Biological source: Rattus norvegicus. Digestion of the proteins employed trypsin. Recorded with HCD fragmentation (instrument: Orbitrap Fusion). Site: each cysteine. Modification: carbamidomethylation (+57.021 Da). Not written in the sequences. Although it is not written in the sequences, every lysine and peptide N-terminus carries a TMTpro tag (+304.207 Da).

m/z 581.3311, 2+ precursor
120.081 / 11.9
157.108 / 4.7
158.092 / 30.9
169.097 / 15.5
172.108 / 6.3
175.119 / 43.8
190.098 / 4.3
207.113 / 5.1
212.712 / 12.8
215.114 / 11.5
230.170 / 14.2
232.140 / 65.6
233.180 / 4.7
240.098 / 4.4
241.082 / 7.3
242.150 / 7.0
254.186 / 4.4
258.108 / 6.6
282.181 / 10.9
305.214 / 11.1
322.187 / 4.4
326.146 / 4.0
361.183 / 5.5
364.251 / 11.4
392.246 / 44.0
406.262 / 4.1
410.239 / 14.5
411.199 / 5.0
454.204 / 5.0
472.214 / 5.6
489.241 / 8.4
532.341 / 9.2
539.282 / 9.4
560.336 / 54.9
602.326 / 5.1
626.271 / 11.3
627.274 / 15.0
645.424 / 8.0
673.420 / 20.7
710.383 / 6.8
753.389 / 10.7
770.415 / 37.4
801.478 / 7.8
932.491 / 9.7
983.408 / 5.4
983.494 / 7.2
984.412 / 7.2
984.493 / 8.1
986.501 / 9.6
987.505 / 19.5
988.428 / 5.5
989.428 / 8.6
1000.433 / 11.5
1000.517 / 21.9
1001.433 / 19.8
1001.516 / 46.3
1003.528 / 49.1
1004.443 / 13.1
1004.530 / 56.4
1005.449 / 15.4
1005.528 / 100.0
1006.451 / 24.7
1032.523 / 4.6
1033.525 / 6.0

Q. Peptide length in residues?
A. It contains 8 residues.

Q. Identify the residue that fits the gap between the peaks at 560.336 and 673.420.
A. They sit 113.084 apart, and that matches leucine or isoleucine (L/I) (residue mass 113.084).

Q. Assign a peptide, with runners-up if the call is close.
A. SPAIQEGR 99%

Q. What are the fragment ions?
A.
mz,ion
157.108,y1-H2O
158.092,y1-NH3
175.119,y1
215.114,y2-NH3
232.140,y2
282.181,int. PAI
305.214,tag ion
361.183,y3
364.251,a1
392.246,b1
410.239,int. PAIQ
472.214,y4-NH3
489.241,y4
532.341,a3
539.282,int. PAIQE
560.336,b3
602.326,y5
645.424,a4
673.420,b4
753.389,y7-NH3
770.415,y7
801.478,b5